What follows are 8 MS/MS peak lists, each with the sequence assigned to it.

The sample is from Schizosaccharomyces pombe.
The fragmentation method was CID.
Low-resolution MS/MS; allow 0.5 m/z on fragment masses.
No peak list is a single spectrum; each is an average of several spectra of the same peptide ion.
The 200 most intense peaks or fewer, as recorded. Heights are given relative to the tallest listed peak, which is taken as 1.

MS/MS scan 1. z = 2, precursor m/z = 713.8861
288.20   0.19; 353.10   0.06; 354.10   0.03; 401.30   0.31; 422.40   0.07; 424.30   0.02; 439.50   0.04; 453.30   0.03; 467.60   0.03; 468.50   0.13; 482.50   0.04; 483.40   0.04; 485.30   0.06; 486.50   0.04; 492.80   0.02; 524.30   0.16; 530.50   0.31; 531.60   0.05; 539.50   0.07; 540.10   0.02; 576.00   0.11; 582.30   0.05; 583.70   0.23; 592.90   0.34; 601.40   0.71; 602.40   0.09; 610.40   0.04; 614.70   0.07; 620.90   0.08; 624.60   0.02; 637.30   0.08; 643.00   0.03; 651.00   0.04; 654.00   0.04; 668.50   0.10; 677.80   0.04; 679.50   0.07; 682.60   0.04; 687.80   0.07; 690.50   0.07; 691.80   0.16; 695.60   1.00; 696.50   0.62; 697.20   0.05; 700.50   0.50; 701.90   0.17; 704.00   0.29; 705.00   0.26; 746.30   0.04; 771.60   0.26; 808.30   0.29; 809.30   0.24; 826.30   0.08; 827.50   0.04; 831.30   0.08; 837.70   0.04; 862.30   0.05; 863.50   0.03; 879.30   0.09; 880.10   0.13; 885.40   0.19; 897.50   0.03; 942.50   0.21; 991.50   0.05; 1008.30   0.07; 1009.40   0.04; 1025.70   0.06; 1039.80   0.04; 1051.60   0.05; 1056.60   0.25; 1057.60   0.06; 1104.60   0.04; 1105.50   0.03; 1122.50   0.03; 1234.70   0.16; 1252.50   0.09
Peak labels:
288.20	y2
401.30	y3
530.50	y4
601.40	y5
700.50	y6
771.60	y7
885.40	y8
942.50	y9
1056.60	y10
592.90	y11^2+
485.30	b4
897.50	b9
524.30	b5-18
1122.50	b11-17
1234.70	b12-18
531.60	y4 isotope
602.40	y5 isotope
1057.60	y10 isotope
Candidates, best first:
  EIQNGNAVAEILR (prob. 0.99)

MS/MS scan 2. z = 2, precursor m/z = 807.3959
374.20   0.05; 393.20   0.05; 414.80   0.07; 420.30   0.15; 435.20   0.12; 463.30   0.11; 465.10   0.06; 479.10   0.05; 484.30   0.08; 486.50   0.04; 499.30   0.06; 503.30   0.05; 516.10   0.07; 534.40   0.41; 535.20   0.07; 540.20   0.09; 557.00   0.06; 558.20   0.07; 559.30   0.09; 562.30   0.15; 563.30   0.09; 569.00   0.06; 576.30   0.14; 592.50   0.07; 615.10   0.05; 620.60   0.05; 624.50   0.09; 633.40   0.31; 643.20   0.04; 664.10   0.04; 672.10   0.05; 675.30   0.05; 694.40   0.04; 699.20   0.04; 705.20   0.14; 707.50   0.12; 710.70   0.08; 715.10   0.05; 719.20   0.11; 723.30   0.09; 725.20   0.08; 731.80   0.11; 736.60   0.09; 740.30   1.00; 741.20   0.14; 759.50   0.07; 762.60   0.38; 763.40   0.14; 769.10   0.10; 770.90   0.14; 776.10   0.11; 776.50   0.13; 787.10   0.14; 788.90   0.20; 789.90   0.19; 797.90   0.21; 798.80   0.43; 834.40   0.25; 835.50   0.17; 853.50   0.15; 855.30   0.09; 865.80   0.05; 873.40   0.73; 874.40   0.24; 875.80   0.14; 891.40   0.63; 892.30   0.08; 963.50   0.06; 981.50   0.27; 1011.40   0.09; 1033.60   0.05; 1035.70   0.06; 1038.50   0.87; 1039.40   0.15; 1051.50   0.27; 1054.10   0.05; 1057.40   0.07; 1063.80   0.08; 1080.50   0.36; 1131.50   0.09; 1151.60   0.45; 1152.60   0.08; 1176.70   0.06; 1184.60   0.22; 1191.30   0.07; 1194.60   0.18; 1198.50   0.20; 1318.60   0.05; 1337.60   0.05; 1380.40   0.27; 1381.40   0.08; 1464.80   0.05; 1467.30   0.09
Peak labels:
420.30	y3
534.40	y4
633.40	y5
762.60	y6
891.40	y7
1038.50	y8
1151.60	y9
463.30	b4
576.30	b5
723.30	b6
981.50	b8
1080.50	b9
1194.60	b10
834.40	b7-18
963.50	b8-18
1176.70	b10-18
435.20	a4
798.80	p-18^2+
763.40	y6 isotope
835.50	b7-18 isotope
892.30	y7 isotope
1039.40	y8 isotope
1152.60	y9 isotope
Candidates, best first:
  FSDLLFEEVNWSK (prob. 0.99)

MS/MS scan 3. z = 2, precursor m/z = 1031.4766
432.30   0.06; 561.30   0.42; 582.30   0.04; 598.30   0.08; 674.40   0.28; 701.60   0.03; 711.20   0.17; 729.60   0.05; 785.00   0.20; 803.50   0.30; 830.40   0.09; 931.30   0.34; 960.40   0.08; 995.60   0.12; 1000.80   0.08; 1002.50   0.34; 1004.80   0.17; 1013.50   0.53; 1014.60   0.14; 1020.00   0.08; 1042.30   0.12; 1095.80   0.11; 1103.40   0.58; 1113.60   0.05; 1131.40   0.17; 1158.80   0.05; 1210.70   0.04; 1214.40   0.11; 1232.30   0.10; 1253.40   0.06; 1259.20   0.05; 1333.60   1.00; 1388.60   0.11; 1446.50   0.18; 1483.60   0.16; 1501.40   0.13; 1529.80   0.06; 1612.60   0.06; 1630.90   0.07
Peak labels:
432.30	y3
561.30	y4
674.40	y5
803.50	y6
931.30	y7
1002.50	y8
1103.40	y9
1232.30	y10
1333.60	y11
1446.50	y12
729.60	b6
830.40	b7
1131.40	b10
1388.60	b12
1630.90	b14
1214.40	y10-18
598.30	b5-18
711.20	b6-18
1042.30	b9-18
1113.60	b10-18
1483.60	b13-18
1612.60	b14-18
Candidates, best first:
  EEEDLITETAQEIEEQR (prob. 0.99)

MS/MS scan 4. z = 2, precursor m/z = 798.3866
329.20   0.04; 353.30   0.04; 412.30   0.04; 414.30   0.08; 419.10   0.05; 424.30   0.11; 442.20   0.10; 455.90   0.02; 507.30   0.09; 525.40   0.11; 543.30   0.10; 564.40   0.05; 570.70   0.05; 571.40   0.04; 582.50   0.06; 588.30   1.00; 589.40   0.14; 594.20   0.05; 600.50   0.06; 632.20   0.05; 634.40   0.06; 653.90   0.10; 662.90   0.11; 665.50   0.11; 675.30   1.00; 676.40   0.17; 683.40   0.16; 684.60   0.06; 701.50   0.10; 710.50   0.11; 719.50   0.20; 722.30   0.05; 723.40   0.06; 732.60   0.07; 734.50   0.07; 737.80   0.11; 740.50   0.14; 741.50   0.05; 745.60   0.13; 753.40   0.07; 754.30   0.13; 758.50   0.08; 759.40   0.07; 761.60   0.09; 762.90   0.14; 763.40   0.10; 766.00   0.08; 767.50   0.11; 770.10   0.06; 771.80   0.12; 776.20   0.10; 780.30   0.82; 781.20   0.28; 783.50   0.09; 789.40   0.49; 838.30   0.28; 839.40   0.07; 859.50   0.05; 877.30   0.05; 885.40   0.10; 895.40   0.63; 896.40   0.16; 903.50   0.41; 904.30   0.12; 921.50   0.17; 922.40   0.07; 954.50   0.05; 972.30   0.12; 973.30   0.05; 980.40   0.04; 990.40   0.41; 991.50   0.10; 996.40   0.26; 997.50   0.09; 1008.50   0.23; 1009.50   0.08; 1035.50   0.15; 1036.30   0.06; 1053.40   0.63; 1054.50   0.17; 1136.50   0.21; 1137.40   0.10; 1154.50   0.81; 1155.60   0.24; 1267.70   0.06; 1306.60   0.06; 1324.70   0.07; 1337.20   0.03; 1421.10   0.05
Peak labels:
588.30	y5
675.30	y6
838.30	y7
895.40	y8
996.40	y9
1053.40	y10
1154.50	y11
1267.70	y12
634.40	y12^2+
1324.70	y13
662.90	y13^2+
719.50	y14^2+
762.90	y15^2+
329.20	b4
442.20	b5
543.30	b6
701.50	b8
758.50	b9
921.50	b10
1008.50	b11
877.30	y8-18
1136.50	y11-18
424.30	b5-18
683.40	b8-18
903.50	b10-18
990.40	b11-18
414.30	a5
789.40	p-18^2+
589.40	y5 isotope
676.40	y6 isotope
684.60	b8-18 isotope
839.40	y7 isotope
896.40	y8 isotope
922.40	b10 isotope
991.50	b11-18 isotope
997.50	y9 isotope
1009.50	b11 isotope
1054.50	y10 isotope
1137.40	y11-18 isotope
1155.60	y11 isotope
Candidates, best first:
  ASLGITGTGYSPSNDR (prob. 0.99)

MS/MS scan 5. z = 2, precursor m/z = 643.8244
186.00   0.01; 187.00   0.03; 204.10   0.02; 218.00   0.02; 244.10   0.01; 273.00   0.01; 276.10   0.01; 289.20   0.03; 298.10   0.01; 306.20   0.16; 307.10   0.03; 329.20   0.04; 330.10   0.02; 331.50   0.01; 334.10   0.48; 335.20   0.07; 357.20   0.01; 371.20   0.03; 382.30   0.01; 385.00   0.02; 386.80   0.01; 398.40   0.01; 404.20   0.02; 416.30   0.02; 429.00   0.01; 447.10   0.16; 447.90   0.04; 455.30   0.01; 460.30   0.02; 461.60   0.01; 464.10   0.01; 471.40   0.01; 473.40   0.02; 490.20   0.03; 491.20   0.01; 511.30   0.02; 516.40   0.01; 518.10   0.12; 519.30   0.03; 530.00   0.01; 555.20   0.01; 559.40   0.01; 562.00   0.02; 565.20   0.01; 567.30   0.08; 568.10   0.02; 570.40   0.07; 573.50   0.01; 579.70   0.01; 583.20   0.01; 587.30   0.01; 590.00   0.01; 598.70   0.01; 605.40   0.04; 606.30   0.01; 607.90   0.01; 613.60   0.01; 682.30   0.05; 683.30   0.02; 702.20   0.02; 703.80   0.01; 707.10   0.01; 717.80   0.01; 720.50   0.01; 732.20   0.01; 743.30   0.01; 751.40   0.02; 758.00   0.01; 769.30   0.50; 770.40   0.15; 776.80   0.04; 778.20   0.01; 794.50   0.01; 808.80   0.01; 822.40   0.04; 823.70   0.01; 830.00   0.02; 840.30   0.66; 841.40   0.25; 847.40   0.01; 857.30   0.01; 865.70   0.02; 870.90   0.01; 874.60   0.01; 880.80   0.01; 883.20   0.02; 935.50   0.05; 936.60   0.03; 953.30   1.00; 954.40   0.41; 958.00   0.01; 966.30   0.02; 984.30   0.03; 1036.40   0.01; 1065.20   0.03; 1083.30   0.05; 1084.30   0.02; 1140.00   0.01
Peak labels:
204.10	y2
404.20	y4
567.30	y5
682.30	y6
769.30	y7
840.30	y8
953.30	y9
570.40	y10^2+
334.10	b2
447.10	b3
518.10	b4
605.40	b5
883.20	b7
984.30	b8
1083.30	b9
187.00	y2-17
751.40	y7-18
822.40	y8-18
935.50	y9-18
966.30	b8-18
306.20	a2
490.20	a4
606.30	b5 isotope
683.30	y6 isotope
770.40	y7 isotope
841.40	y8 isotope
936.60	y9-18 isotope
954.40	y9 isotope
1084.30	b9 isotope
Candidates, best first:
  FWLASDYTVGK (prob. 0.99)

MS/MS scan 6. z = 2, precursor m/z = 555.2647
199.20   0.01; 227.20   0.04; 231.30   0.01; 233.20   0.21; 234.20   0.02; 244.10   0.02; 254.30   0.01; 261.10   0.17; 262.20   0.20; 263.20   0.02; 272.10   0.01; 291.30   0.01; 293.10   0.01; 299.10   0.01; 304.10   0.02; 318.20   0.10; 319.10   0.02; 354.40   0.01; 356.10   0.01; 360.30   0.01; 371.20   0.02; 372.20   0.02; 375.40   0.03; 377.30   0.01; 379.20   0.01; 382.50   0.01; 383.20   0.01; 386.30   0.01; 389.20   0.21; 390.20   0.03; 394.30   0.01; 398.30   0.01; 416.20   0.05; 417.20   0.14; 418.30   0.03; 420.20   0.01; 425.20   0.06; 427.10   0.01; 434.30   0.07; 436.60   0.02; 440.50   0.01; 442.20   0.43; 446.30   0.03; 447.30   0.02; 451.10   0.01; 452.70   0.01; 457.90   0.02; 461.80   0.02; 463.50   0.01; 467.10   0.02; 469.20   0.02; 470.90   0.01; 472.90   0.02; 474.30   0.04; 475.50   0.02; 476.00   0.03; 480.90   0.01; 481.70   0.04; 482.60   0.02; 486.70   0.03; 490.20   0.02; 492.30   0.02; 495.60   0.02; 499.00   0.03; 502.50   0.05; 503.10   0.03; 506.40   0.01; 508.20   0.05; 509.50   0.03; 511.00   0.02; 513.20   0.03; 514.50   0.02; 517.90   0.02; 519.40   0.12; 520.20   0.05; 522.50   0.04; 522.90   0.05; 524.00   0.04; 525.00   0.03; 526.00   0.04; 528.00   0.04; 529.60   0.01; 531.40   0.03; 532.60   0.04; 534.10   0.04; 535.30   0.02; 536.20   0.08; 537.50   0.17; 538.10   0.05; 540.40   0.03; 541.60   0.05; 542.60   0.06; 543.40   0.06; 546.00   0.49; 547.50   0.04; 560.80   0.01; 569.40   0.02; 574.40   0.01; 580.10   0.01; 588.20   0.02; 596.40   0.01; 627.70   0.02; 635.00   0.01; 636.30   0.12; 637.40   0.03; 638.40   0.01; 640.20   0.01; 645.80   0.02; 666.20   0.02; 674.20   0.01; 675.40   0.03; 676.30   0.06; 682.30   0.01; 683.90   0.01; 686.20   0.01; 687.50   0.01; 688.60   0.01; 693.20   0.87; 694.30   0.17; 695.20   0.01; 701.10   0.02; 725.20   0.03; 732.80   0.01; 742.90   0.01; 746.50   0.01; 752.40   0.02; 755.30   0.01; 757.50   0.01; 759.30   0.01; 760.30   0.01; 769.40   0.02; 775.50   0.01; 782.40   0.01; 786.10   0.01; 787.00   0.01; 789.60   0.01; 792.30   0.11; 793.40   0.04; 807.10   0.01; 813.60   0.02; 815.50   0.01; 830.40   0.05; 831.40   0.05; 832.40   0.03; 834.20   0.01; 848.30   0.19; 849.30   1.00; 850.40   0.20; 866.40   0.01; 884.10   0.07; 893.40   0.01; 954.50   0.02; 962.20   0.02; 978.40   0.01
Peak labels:
262.20	y2
434.30	y4
636.30	y6
693.20	y7
792.30	y8
849.30	y9
261.10	b2
318.20	b3
417.20	b4
474.30	b5
676.30	b7
848.30	b9
830.40	b9-18
233.20	a2
389.20	a4
546.00	p-18^2+
418.30	b4 isotope
637.40	y6 isotope
694.30	y7 isotope
793.40	y8 isotope
850.40	y9 isotope
Candidates, best first:
  FIGVGSDGDSR (prob. 0.99)

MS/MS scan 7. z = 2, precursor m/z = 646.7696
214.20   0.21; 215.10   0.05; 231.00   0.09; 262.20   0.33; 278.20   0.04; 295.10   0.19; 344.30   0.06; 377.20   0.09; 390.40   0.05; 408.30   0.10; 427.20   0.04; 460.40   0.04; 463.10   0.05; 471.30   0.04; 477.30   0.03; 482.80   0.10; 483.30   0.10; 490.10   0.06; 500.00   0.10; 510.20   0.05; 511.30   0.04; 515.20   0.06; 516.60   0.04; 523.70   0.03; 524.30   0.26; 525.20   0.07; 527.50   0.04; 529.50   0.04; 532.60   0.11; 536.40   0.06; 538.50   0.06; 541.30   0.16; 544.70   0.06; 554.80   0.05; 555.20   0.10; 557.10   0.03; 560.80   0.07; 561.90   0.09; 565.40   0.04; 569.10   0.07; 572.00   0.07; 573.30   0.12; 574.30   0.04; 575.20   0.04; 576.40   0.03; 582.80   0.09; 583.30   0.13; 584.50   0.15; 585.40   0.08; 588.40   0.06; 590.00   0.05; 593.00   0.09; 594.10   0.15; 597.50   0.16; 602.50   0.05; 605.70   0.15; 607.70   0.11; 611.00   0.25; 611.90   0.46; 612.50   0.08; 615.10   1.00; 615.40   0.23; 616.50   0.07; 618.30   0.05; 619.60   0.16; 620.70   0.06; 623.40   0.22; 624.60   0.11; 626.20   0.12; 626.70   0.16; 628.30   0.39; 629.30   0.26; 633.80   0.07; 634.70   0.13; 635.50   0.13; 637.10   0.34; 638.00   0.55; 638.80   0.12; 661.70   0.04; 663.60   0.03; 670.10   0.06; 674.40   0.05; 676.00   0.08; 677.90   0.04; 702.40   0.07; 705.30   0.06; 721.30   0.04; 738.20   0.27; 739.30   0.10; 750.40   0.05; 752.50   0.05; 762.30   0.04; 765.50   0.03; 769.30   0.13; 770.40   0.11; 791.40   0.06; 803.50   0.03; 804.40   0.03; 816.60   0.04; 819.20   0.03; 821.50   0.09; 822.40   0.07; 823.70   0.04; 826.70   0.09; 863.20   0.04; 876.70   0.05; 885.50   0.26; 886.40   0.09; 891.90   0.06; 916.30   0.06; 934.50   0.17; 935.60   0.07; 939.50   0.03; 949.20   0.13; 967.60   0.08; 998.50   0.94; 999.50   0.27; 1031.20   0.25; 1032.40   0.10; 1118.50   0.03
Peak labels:
262.20	y2
377.20	y3
524.30	y4
623.40	y5
738.20	y6
885.50	y7
998.50	y8
500.00	y8^2+
573.30	y9^2+
295.10	b2
408.30	b3
555.20	b4
769.30	b6
916.30	b7
1118.50	b9
721.30	y6-17
638.00	p-18^2+
525.20	y4 isotope
624.60	y5 isotope
739.30	y6 isotope
886.40	y7 isotope
999.50	y8 isotope
Candidates, best first:
  FM(ox)LM(ox)DVM(ox)DSR (prob. 0.99)

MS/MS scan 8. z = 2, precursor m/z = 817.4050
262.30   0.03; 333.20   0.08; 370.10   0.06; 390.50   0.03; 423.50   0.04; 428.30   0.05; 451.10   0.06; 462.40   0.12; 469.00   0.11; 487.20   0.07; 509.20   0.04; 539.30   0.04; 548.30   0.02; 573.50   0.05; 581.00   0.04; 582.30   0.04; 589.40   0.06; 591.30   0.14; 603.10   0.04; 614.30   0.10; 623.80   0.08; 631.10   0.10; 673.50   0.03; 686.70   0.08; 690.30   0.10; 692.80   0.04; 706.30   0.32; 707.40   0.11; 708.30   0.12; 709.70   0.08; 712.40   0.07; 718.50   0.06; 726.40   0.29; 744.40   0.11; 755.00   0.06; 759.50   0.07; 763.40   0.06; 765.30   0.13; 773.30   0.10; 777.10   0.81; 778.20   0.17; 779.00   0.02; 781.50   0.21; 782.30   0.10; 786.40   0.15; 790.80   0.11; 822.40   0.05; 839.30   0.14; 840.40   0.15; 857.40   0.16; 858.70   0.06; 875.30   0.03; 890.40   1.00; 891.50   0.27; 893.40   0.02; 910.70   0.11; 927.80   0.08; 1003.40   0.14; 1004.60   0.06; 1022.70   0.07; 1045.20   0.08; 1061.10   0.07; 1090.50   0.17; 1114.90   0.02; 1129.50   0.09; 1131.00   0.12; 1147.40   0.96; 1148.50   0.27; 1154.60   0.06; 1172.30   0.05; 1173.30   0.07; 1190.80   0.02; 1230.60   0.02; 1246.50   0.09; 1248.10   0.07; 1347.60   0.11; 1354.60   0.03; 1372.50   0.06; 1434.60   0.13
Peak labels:
262.30	y2
333.20	y3
462.40	y4
591.30	y5
706.30	y6
777.10	y7
890.40	y8
1003.40	y9
1090.50	y10
1147.40	y11
1246.50	y12
623.80	y12^2+
1347.60	y13
1434.60	y14
487.20	b5
631.10	b7
744.40	b8
857.40	b9
1372.50	b14
1129.50	y11-18
370.10	b4-18
469.00	b5-18
614.30	b7-17
726.40	b8-18
839.30	b9-18
840.40	b9-17
1154.60	b12-18
1354.60	b14-18
707.40	y6 isotope
778.20	y7 isotope
891.50	y8 isotope
1004.60	y9 isotope
1148.50	y11 isotope
Candidates, best first:
  AQSTVGSILADEEASR (prob. 0.99)